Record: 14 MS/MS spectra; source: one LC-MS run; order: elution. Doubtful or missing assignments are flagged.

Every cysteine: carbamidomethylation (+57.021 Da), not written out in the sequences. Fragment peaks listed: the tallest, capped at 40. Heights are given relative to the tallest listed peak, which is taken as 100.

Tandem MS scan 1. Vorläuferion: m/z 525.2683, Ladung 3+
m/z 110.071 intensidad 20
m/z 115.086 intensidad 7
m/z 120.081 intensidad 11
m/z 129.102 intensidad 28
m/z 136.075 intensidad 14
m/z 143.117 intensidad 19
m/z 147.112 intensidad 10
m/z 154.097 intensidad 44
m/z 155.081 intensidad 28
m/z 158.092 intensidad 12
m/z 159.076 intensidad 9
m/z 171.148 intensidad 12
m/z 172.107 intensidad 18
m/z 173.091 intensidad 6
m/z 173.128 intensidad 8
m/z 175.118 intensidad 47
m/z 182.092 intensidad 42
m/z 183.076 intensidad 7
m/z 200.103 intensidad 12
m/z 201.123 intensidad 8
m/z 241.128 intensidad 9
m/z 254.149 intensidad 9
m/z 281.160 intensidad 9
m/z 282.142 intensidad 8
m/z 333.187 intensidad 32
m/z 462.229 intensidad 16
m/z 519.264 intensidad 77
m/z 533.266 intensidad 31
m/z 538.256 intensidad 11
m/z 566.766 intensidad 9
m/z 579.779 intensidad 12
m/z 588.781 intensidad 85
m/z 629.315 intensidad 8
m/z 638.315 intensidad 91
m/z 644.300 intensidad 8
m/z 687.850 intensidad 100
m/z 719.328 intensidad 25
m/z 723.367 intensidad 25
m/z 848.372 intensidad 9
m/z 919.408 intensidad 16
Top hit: QAVVTRAEGEAESAR
Confidence: 0.99
Peak identities: y1 (175.118), y3 (333.187), y4 (462.229), y5 (533.266), y7 (719.328), y8 (848.372), y9 (919.408), y10++ (538.256), y11++ (588.781), y12++ (638.315), y13++ (687.850), y14++ (723.367), b2 (200.103), y1-NH3 (158.092), y6-H2O (644.300), y11-H2O++ (579.779), y12-H2O++ (629.315), b2-H2O (182.092), b2-NH3 (183.076), b3-H2O (281.160), b3-NH3 (282.142), a2 (172.107), p-H2O+++ (519.264), internal SA (159.076), internal VT-CO (173.128), internal VT (201.123)

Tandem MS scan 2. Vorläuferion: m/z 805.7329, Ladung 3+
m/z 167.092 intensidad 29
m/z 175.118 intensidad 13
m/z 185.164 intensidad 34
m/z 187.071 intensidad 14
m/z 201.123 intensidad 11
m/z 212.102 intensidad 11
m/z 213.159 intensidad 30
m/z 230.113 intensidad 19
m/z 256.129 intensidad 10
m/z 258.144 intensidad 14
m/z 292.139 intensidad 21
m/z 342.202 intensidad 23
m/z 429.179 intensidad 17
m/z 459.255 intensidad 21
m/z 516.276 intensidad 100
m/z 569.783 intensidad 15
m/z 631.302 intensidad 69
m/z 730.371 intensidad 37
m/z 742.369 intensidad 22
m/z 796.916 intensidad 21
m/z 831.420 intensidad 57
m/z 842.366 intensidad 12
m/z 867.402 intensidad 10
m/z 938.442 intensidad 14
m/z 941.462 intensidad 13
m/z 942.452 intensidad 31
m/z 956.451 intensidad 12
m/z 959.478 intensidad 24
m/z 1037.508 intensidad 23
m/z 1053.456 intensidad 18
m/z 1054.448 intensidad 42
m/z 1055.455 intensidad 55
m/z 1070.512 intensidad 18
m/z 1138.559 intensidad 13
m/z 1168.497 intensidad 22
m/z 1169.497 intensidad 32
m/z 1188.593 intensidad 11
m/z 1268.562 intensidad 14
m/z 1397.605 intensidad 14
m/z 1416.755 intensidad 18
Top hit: EGLM[Oxidation]TTVHAVTATQQTVDGPSQK
Confidence: 0.90
Peak identities: y4 (459.255), y5 (516.276), y6 (631.302), y7 (730.371), y8 (831.420), y9 (959.478), y11 (1188.593), b2 (187.071), b9 (956.451), y2-NH3 (258.144), y9-H2O (941.462), y9-NH3 (942.452), y10-NH3 (1070.512), b4-H2O (429.179), b8-H2O (867.402), b9-H2O (938.442), b10-H2O (1037.508), b11-H2O (1138.559), b11-H2O++ (569.783), internal TV (201.123), internal TQ-H2O (212.102), internal TQ (230.113)

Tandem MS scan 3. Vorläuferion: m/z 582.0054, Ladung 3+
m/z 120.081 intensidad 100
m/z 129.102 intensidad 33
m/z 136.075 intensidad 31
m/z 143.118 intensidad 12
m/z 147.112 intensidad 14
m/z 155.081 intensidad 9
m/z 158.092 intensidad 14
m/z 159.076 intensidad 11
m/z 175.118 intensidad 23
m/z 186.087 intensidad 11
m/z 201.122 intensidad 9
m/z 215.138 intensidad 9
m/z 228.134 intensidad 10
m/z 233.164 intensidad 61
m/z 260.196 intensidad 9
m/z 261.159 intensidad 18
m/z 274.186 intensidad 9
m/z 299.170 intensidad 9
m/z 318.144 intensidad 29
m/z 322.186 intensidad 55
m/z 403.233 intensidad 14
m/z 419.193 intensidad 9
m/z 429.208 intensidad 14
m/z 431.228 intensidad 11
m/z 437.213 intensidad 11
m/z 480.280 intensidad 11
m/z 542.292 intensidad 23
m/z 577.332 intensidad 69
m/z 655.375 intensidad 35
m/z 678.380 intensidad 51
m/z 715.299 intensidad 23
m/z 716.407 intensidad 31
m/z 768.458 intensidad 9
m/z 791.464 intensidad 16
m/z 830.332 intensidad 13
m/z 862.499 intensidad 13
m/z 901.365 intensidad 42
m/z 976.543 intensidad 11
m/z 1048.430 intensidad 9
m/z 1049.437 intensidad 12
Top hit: ANKDLIINAITPGYIK
Confidence: 0.99
Peak identities: y1 (147.112), y2 (260.196), y4 (480.280), y5 (577.332), y6 (678.380), y7 (791.464), y8 (862.499), y9 (976.543), b2 (186.087), b4 (429.208), b5 (542.292), b6 (655.375), b7 (768.458), y1-H2O (129.102), a2 (158.092), internal INA (299.170), internal PGY (318.144), internal TPGY (419.193), internal PGYI (431.228), imm Y (136.075)

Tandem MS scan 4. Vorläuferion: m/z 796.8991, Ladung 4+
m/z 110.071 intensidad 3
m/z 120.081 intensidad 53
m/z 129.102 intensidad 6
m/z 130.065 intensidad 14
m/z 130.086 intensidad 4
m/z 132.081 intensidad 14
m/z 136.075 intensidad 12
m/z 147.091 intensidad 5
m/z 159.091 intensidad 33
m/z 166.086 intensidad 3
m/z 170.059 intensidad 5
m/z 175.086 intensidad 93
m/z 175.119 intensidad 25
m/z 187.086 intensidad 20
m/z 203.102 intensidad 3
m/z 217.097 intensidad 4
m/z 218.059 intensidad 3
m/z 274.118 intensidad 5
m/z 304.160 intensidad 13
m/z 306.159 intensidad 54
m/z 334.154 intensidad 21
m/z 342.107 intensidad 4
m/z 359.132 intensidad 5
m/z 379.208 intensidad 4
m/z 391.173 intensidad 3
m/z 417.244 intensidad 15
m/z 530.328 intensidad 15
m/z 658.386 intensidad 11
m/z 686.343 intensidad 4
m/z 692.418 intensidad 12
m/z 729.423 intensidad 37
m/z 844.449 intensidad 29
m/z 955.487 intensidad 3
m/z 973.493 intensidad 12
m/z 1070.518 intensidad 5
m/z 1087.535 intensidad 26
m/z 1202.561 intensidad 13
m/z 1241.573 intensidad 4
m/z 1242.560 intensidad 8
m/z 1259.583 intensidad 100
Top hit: TTGCVLDSGDGVSHTVPIYEGYALPHAVIR
Confidence: 0.60
Peak identities: y1 (175.119), y6 (692.418), b2 (203.102), imm H (110.071), imm Y (136.075)
Probable co-eluting peptide: FWGDNEDAQLLER (2+, m/z 796.87): y2 (304.160), b2 (334.154), y3 (417.244), y4 (530.328), y5 (658.386), y6 (729.423), y7 (844.449), y8 (973.493), y9 (1087.535), y10 (1202.561), y11 (1259.583)

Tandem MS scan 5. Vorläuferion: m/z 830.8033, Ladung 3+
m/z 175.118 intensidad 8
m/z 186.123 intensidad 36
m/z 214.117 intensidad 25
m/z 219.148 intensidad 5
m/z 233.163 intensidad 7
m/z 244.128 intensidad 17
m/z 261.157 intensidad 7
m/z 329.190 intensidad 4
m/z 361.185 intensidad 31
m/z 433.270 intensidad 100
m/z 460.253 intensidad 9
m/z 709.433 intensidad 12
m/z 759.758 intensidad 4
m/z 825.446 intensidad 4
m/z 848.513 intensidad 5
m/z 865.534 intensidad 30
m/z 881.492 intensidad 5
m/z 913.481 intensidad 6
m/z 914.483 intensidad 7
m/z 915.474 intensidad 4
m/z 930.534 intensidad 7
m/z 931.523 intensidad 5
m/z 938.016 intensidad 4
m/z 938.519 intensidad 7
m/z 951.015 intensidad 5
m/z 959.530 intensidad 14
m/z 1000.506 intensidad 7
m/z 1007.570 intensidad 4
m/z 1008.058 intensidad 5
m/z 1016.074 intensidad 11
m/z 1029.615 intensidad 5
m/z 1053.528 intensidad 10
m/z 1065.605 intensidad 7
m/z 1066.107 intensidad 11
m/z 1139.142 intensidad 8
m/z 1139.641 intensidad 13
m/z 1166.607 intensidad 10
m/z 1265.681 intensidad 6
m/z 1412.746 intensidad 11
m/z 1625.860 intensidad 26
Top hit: NVFVIGATNRPDILDPAVIRPGR
Confidence: 0.90
Peak identities: y1 (175.118), y3 (329.190), y8 (865.534), y8++ (433.270), y18++ (959.530), y19++ (1016.074), y20++ (1065.605), y21++ (1139.142), y21+++ (759.758), b2 (214.117), b3 (361.185), b4 (460.253), b15 (1625.860), y8-NH3 (848.513), y18-NH3++ (951.015), a2 (186.123), y20++ isotope (1066.107), y21++ isotope (1139.641)

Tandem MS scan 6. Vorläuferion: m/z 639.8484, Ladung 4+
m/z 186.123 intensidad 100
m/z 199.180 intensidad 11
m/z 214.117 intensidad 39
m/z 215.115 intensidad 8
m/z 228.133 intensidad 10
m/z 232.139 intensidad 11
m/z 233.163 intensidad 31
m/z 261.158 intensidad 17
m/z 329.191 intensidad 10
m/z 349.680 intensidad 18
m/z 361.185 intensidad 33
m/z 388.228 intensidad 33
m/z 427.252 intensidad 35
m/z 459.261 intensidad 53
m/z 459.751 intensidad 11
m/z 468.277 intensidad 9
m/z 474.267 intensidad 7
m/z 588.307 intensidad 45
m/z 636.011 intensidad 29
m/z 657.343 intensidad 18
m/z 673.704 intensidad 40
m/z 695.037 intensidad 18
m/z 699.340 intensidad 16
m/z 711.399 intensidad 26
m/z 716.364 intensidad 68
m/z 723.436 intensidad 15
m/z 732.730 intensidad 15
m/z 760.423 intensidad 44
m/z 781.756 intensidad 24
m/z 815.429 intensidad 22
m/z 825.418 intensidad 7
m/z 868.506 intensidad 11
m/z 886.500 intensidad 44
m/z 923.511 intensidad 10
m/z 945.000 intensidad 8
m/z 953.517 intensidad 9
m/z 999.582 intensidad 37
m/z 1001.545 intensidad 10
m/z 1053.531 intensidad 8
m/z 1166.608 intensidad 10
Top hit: NVFIIGATNRPDIIDTALM[Oxidation]RPGR
Confidence: 0.90
Peak identities: y2 (232.139), y3 (329.191), y18+++ (657.343), y19+++ (695.037), y20+++ (732.730), y21+++ (781.756), b2 (214.117), b3 (361.185), b4 (474.267), y2-NH3 (215.115), a2 (186.123)

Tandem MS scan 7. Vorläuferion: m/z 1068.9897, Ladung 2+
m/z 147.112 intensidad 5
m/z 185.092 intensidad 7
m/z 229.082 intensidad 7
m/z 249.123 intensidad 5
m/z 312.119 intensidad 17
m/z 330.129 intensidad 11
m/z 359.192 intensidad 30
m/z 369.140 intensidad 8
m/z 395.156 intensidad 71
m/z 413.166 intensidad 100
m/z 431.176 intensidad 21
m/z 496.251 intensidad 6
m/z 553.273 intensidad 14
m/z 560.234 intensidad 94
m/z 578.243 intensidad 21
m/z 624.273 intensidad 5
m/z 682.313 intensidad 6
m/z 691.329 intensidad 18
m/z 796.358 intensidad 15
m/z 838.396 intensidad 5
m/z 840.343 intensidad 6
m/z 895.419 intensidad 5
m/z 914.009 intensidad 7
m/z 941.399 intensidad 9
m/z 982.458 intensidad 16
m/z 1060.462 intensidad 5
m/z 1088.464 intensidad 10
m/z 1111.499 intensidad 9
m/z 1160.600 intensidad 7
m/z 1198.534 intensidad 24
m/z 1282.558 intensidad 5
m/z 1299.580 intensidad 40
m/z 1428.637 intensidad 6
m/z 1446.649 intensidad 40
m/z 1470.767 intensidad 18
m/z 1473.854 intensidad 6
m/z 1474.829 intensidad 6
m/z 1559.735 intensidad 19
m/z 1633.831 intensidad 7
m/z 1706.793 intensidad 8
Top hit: [Acetyl]-ADTTFLFTSESVNEGHPDK
Confidence: 0.99
Peak identities: y1 (147.112), y3 (359.192), y4 (496.251), y5 (553.273), y6 (682.313), y7 (796.358), y8 (895.419), y9 (982.458), y10 (1111.499), y11 (1198.534), y12 (1299.580), y13 (1446.649), y14 (1559.735), y15 (1706.793), b2 (229.082), b3 (330.129), b4 (431.176), b5 (578.243), b6 (691.329), b7 (838.396), y12-NH3 (1282.558), y13-H2O (1428.637), b3-H2O (312.119), b4-H2O (413.166), b5-H2O (560.234), internal TF (249.123)

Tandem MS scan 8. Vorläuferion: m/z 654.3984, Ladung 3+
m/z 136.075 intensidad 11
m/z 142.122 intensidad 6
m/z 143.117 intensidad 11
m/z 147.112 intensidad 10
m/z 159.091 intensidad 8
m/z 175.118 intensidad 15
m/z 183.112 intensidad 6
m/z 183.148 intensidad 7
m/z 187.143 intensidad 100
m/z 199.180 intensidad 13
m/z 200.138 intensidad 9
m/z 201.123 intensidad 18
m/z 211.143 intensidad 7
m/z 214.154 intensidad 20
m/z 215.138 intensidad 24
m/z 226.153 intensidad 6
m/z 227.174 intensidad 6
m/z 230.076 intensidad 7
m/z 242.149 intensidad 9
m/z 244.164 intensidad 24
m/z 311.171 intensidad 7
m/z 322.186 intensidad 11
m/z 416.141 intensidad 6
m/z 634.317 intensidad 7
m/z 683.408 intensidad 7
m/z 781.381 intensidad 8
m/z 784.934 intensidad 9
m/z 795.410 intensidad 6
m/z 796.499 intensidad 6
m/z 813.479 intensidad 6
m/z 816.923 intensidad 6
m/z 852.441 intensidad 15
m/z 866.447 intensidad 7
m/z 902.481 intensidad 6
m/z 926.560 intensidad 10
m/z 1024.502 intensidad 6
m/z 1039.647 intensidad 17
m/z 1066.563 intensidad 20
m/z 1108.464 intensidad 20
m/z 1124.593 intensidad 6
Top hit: TIAGVNGPLVILDNVKLPK
Confidence: 0.90
Peak identities: y1 (147.112), y2 (244.164), y7 (813.479), y8 (926.560), y9 (1039.647), b2 (215.138), y2-H2O (226.153), a2 (187.143), internal IAG (242.149)

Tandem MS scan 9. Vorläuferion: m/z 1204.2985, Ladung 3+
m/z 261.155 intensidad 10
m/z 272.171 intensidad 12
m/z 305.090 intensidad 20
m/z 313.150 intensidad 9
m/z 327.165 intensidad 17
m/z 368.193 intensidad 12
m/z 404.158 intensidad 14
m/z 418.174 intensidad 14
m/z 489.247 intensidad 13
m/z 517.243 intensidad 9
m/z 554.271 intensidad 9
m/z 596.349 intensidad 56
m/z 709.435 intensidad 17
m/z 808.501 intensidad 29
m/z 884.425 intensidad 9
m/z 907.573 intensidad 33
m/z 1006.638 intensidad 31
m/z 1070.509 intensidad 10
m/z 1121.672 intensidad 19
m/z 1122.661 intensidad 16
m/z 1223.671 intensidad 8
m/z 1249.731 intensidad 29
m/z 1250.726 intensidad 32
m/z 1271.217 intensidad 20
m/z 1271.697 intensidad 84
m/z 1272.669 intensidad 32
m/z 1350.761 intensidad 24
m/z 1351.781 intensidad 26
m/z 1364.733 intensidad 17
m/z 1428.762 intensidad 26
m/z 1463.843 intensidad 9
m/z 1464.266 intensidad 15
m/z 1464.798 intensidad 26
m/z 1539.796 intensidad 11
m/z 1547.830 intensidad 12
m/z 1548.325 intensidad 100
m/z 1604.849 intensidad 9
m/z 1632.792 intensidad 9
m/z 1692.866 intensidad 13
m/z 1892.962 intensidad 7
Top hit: VSGCLPAAGAWPPRGNEGLGEALTGADVVVIPAGVPR
Confidence: 0.90
Peak identities: y2 (272.171), y6 (596.349), y7 (709.435), y8 (808.501), y9 (907.573), y10 (1006.638), y11 (1121.672), y13 (1249.731), y14 (1350.761), y15 (1463.843), y32++ (1547.830), b4 (404.158), b5 (517.243), b10 (884.425), b11 (1070.509), a5 (489.247), internal SGC (305.090), internal PAAGA (368.193), internal SGCL (418.174), internal PAAGAW (554.271), y13 isotope (1250.726)

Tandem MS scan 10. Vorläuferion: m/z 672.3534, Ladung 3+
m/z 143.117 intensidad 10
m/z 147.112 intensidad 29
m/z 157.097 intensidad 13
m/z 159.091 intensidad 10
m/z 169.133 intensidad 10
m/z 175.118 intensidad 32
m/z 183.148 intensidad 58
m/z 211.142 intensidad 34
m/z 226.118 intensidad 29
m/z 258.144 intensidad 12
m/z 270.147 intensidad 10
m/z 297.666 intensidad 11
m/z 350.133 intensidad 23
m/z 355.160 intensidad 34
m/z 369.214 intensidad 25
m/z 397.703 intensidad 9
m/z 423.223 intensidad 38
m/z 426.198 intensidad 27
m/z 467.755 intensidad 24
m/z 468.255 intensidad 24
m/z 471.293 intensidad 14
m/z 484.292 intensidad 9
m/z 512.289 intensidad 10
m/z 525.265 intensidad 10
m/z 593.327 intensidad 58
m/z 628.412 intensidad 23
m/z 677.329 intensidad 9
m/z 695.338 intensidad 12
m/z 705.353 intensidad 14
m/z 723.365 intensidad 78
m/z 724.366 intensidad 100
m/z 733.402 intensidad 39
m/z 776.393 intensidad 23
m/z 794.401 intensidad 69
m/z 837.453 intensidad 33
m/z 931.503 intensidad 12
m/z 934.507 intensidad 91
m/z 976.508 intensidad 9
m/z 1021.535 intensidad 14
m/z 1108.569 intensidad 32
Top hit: VPATPQEALSSPLMGLFEK
Confidence: 0.99
Peak identities: y1 (147.112), y3 (423.223), y5 (593.327), y6 (724.366), y7 (837.453), y8 (934.507), y8++ (467.755), y9 (1021.535), y10 (1108.569), b4 (369.214), b7 (723.365), b8 (794.401), y2-H2O (258.144), b7-H2O (705.353), b8-H2O (776.393), b10-H2O (976.508), a2 (169.133), internal PL-CO (183.148), internal PL (211.142), internal PQ (226.118), internal PAT (270.147), internal PQE (355.160), internal PQEA (426.198), internal PLMGL (512.289), y8++ isotope (468.255)

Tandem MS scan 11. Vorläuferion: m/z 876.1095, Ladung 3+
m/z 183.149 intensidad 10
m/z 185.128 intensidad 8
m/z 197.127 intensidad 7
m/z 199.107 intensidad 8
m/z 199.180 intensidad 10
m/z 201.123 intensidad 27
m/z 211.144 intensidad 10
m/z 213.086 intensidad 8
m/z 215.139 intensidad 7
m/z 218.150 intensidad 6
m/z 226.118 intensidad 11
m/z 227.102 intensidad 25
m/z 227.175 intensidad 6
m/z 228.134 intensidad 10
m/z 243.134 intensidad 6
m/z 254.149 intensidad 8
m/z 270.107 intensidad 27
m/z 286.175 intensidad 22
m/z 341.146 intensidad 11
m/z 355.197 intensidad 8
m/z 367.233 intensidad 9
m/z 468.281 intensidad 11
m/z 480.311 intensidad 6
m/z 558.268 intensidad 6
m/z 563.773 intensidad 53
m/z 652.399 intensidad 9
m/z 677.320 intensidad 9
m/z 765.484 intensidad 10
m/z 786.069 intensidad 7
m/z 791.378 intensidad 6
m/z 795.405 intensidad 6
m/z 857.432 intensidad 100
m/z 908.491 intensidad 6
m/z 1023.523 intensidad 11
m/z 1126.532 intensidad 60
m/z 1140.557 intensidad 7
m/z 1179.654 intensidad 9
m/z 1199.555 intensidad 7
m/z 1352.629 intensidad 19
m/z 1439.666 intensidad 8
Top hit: TALLSLLALMCSPEPGDPQDAEVAK
Confidence: 0.90
Peak identities: y2 (218.150), y8 (857.432), y11 (1126.532), y11++ (563.773), y13 (1352.629), y14 (1439.666), b3 (286.175), y2-NH3 (201.123), b5-H2O (468.281), b8-H2O (765.484), internal AL (185.128), internal PE-CO (199.107), internal LL-CO (199.180), internal DP (213.086), internal PQ (226.118), internal PE (227.102), internal LL (227.175), internal PGD (270.107), internal DPQ (341.146)

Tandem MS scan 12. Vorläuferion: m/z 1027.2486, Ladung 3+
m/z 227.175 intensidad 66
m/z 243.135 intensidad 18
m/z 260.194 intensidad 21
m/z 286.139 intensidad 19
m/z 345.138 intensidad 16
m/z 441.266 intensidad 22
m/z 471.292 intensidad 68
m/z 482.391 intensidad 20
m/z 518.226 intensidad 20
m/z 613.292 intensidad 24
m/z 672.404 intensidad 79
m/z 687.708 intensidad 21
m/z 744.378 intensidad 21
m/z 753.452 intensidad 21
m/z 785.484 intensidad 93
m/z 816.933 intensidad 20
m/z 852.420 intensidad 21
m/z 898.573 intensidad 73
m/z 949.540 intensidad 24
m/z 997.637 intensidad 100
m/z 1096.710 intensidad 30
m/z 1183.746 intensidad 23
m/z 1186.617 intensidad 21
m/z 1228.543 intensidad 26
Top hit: LLVDLAQLQDKEVGDGTTSVVIIAAELLR
Confidence: 0.90
Peak identities: y6 (672.404), y7 (785.484), y8 (898.573), y9 (997.637), y10 (1096.710), y11 (1183.746), b2 (227.175), b4 (441.266), b7 (753.452), internal EL (243.135), internal EVG (286.139)

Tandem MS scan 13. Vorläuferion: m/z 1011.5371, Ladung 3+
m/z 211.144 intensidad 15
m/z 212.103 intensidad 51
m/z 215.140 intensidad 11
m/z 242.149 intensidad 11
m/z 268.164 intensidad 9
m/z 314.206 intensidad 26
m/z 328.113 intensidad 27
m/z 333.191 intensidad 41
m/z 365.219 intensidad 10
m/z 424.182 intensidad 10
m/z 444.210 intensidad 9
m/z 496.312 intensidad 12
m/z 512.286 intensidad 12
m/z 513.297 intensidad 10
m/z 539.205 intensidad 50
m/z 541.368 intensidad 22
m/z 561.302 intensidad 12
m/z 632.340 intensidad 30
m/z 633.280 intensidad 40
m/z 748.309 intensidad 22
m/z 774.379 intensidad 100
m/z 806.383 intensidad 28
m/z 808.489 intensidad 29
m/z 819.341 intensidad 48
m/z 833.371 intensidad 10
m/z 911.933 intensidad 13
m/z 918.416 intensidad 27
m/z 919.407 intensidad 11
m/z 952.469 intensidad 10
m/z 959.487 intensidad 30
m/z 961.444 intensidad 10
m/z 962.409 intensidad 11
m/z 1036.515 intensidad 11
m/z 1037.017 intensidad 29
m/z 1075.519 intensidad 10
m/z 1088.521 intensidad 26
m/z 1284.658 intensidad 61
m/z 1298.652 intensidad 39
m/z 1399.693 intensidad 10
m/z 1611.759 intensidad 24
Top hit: TVLLSIQALLSAPNPDDPLDNNVAEVWK
Confidence: 0.90
Peak identities: y2 (333.191), y4 (561.302), y5 (632.340), y8 (959.487), y11 (1284.658), y12 (1399.693), y14 (1611.759), y14++ (806.383), y16++ (911.933), b3 (314.206), b5-H2O (496.312), b8-H2O (808.489), internal PDD (328.113), internal PNPD (424.182), internal PNPDD (539.205)

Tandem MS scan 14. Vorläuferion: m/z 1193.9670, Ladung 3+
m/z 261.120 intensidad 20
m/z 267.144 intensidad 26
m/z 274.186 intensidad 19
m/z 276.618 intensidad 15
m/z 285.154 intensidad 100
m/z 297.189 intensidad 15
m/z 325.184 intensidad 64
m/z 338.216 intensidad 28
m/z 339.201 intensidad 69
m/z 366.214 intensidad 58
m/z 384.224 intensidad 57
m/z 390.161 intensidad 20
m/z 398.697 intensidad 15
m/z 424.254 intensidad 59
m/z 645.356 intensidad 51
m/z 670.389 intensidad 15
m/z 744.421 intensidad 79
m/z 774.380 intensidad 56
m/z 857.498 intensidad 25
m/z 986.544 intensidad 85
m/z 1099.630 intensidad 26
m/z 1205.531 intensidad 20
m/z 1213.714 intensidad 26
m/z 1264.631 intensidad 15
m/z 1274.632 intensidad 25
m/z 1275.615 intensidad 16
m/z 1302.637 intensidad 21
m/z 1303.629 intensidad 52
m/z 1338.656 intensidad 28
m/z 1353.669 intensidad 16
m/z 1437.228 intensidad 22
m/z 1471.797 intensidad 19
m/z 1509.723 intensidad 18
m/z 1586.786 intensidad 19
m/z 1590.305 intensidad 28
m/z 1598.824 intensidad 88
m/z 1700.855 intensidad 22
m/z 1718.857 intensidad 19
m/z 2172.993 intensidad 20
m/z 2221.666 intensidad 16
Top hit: QVGVPNIVVFLNKEDQVDDEELLELVELEVR
Confidence: 0.90
Peak identities: y2 (274.186), y5 (645.356), y6 (744.421), y7 (857.498), y8 (986.544), y9 (1099.630), y14 (1700.855), y27++ (1598.824), b3 (285.154), b4 (384.224), y27-NH3++ (1590.305), b3-H2O (267.144), b4-H2O (366.214), b24-NH3++ (1353.669), internal PNI (325.184), internal VPNI (424.254), internal PNIVVF (670.389)

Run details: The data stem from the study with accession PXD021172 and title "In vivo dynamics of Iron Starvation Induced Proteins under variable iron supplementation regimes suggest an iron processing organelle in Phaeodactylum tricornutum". The origin of the sample is Phaeodactylum tricornutum. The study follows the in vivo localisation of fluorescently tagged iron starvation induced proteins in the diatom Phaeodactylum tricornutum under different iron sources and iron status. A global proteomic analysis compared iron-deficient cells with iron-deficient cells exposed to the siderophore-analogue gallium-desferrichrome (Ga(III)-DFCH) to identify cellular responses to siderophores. Recorded for this sample: material: cells. The enzyme used for digestion was trypsin. Data acquired on Q Exactive Plus.